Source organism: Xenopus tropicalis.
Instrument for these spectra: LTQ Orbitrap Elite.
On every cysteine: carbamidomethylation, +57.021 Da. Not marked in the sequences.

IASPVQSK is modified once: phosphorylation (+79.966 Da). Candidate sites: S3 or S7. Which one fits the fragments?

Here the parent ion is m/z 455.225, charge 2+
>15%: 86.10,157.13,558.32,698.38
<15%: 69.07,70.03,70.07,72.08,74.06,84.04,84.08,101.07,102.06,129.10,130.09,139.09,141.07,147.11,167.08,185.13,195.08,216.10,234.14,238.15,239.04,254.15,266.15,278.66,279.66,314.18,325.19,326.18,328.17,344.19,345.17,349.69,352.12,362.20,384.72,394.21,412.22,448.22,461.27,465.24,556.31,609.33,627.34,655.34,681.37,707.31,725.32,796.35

Looking at y5++ at 279.66, y3 at 362.20 and y5 at 558.32, the match is with S3, not with S7. The peptide is IAS(ph)PVQSK; the site is S3.

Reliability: 99%
Peaks accounted for: immonium P = 70.07, immonium V = 72.08, immonium Q-NH3 = 84.04, immonium K-NH3 = 84.08, immonium L/I = 86.10, immonium Q = 101.07, y1-H2O = 129.10, y1-NH3 = 130.09, y1 = 147.11, a2 = 157.13, b2 = 185.13, internal QS = 216.10, y2 = 234.14, internal AS(ph) = 239.04, b3-H3PO4 = 254.15, y5++ = 279.66, y6-H3PO4++ = 314.18, internal PVQ = 325.19, y3-H2O = 344.19, y3-NH3 = 345.17, y7-H3PO4++ = 349.69, b3 = 352.12, y3 = 362.20, internal PVQS = 412.22, y4 = 461.27, y5 = 558.32, y6-H3PO4 = 627.34, y7-H3PO4 = 698.38, y6-H2O = 707.31, y6 = 725.32, y7 = 796.35